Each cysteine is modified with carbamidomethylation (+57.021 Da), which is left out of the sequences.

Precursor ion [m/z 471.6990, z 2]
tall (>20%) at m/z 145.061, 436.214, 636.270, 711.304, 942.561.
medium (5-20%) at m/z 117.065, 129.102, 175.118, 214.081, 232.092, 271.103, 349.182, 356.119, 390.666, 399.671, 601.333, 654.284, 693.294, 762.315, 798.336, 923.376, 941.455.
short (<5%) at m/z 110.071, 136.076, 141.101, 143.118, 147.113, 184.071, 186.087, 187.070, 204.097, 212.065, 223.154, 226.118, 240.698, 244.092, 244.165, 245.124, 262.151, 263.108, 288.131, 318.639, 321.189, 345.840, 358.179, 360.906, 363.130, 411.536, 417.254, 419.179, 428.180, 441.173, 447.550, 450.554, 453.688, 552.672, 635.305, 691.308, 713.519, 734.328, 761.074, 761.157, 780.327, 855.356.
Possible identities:
1) SGSGW(+31.99)SSSR | 0.90
PTMs: dioxidation on W5
Molecular formula: C36H55N13O17
Mass error: -0.5 ppm
Intensity explained: 65%
Bonds covered: 8 of 8
Protein match: Hornerin (HRNR, Q86YZ3)
Protein's organism: Homo sapiens
Stretches of unproven order: none
Marked peaks:
- y1, 175.118
- y2, 262.151
- y3, 349.182
- y4, 436.214
- y5, 654.284
- y6, 711.304
- y7, 798.336
- y7++, 399.671
- y8, 855.356
- y8++, 428.180
- b2, 145.061
- b3, 232.092
- y2-NH3, 245.124
- y5-H2O, 636.270
- y5-H2O++, 318.639
- y6-H2O, 693.294
- y7-H2O, 780.327
- y7-H2O++, 390.666
- y8-H2O++, 419.179
- b3-H2O, 214.081
- b4-H2O, 271.103
- a2, 117.065
- a3, 204.097
- internal SGW(+31.99), 363.130

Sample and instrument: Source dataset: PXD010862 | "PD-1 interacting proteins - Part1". The material is from Mus musculus. The sample: material: CD4+ effector T cells; extract: Strep-Tactin affinity purification of PD-1 complexes. Proteins were proteolysed with trypsin. What were the spectra measured on? Orbitrap Fusion Lumos. The software merged each recognised isotope cluster into one peak at charge 1.